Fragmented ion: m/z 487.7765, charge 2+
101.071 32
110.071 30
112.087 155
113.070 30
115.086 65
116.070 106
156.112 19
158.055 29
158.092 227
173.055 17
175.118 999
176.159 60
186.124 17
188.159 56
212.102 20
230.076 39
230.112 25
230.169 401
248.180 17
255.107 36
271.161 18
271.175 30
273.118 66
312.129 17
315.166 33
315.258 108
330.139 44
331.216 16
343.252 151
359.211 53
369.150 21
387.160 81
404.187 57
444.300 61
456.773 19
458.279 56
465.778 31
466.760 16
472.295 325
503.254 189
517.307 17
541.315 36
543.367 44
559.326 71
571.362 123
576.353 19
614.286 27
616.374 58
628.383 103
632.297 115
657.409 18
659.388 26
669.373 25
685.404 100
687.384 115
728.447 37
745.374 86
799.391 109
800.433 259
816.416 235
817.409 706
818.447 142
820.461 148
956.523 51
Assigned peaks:
175.118	y1
404.187	y4
503.254	y5
632.297	y6
343.252	b1
472.295	b2
571.362	b3
628.383	b4
685.404	b5
800.433	b6
158.092	y1-NH3
273.118	y2-NH3
330.139	y3-NH3
387.160	y4-NH3
614.286	y6-H2O
315.258	a1
444.300	a2
543.367	a3
657.409	a5
173.055	internal GD
230.076	internal GGD
112.087	immonium R-NH3
230.169	cleaved tag
Top hit: [TMT6plex]-LEVGGDR, almost certain
Modifications: a TMT 6/10/11-plex tag on the N-terminus
Residues the ladder does not order: none

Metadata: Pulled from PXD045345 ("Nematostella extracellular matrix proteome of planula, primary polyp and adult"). Source organism: Nematostella vectensis. Recorded for this sample: material: decellularized mesoglea (extracellular matrix). Protein cleavage by trypsin. Which instrument? Q Exactive.